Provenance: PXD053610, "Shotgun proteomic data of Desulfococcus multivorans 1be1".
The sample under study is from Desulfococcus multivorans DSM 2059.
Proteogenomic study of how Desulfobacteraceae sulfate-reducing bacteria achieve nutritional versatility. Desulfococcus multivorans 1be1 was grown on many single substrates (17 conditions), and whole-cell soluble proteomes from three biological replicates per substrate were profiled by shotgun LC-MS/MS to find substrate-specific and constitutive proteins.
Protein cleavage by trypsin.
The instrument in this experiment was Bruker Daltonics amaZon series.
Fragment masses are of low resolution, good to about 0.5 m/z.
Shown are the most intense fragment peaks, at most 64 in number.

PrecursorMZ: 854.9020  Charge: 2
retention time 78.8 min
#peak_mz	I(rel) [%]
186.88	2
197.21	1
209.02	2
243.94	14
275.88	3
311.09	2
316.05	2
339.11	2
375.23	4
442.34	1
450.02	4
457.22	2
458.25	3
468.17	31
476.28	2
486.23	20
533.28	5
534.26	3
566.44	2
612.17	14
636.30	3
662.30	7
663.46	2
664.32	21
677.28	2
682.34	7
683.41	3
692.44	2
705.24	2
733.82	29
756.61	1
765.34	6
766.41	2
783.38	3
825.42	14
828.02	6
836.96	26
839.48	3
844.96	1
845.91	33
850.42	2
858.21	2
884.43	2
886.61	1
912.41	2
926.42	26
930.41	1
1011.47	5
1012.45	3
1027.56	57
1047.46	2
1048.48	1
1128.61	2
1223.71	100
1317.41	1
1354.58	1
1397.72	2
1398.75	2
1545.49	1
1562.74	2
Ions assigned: b4-H2O+ (339.11), y3+ (375.23), b5-H2O+ (468.17), y4+ (476.28), b5+ (486.23), y5+ (533.28), y11++ (612.17), y6+ (662.30), y6+ iso1 (663.46), b7-H2O+ (664.32), b7+ (682.34), b7+ iso1 (683.41), y13++ (705.24), y14++ (733.82), b8-H2O+ (765.34), b8+ (783.38), y7+ (825.42), parent-H2O++ (845.91), b9+ (884.43), y8+ (926.42), y9+ (1027.56), b10+ (1047.46), b10+ iso1 (1048.48), y11+ (1223.71)
Potential peptides:
- ELGGEPVTTYEGTVEK [0.99]
Monoisotopic mass: 1707.8203 Da
Error: -18.1 ppm
Intensity explained: 78%
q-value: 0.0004
Precursor neutral mass: 1707.789 Da